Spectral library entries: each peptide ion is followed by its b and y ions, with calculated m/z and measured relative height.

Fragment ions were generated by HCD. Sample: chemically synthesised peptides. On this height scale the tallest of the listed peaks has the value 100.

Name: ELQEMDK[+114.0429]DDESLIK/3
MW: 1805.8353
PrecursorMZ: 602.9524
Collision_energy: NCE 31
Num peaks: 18
147.113 71 y1
243.134 14 b2
260.197 43 y2
371.193 7 b3
373.281 11 y3
460.313 36 y4
500.235 4 b4
531.277 40 y8^2+
588.791 43 y9^2+
589.356 30 y5
654.311 41 y10^2+
704.383 54 y6
718.832 14 y11^2+
782.862 8 y12^2+
819.409 100 y7
1061.547 10 y8
1176.574 14 y9
1307.615 5 y10

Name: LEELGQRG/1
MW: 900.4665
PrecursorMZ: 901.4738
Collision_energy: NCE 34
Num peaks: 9
232.140 12 y2
243.134 71 b2
360.199 7 y3
372.177 94 b3
417.220 17 y4
485.261 10 b4
530.305 100 y5
659.347 89 y6
826.442 22 b7

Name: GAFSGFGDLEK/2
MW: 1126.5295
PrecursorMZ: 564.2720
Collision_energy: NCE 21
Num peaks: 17
129.066 8 b2
147.113 5 y1
276.134 25 b3
363.166 23 b4
389.239 3 y3
420.188 6 b5
426.709 2 y8^2+
500.243 100 y9^2+
504.266 2 y4
535.761 3 y10^2+
561.288 23 y5
567.256 7 b6
708.356 20 y6
765.378 64 y7
852.410 74 y8
981.431 3 b10
999.478 15 y9

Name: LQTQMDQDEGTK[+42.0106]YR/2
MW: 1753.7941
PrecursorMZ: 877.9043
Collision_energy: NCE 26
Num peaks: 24
175.119 15 y1
242.150 82 b2
338.182 25 y2
343.198 23 b3
471.256 15 b4
508.288 23 y3
602.297 13 b5
609.336 10 y4
642.780 6 y10^2+
666.357 49 y5
706.809 8 y11^2+
717.324 7 b6
757.333 55 y12^2+
795.400 42 y6
821.362 8 y13^2+
845.382 5 b7
910.427 48 y7
960.409 5 b8
1038.485 46 y8
1089.452 3 b9
1153.512 100 y9
1284.552 97 y10
1412.611 33 y11
1513.659 90 y12

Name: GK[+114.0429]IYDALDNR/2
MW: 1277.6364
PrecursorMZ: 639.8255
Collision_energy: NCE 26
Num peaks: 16
175.119 3 y1
289.162 26 y2
300.167 50 b2
404.189 15 y3
413.251 52 b3
517.273 12 y4
576.314 15 b4
588.310 25 y5
611.315 19 y9^2+
691.341 8 b5
703.337 37 y6
762.378 5 b6
866.400 100 y7
875.462 7 b7
979.484 88 y8
990.489 9 b8

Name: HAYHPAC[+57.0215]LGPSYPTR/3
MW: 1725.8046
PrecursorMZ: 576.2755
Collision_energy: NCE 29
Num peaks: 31
175.119 4 y1
209.103 8 b2
255.116 6 b4^2+
303.643 12 b5^2+
339.161 47 b6^2+
360.687 23 y6^2+
372.167 13 b3
373.219 15 y3
389.198 5 y7^2+
419.177 81 b7^2+
475.719 17 b8^2+
504.229 29 b9^2+
509.226 60 b4
525.755 2 y9^2+
536.283 12 y4
596.272 5 b11^2+
609.800 27 y11^2+
623.315 16 y5
677.315 9 b6
678.330 8 y12^2+
720.367 61 y6
759.862 4 y13^2+
777.389 100 y7
795.380 8 y14^2+
837.346 9 b7
890.473 30 y8
950.430 5 b8
1007.452 12 b9
1050.504 40 y9
1121.541 6 y10
1218.594 10 y11

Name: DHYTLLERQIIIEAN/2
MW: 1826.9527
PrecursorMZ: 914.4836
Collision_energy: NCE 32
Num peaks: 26
133.061 26 y1
204.098 16 y2
253.093 100 b2
333.140 5 y3
416.156 41 b3
446.225 4 y4
514.762 6 b8^2+
517.204 15 b4
578.791 81 b9^2+
630.288 8 b5
635.333 76 b10^2+
691.875 47 b11^2+
743.372 6 b6
748.417 12 b12^2+
812.938 10 b13^2+
848.457 4 b14^2+
872.415 3 b7
956.552 6 y8
1028.516 6 b8
1085.595 7 y9
1156.575 9 b9
1198.679 9 y10
1269.659 13 b10
1311.763 3 y11
1382.743 11 b11
1412.811 6 y12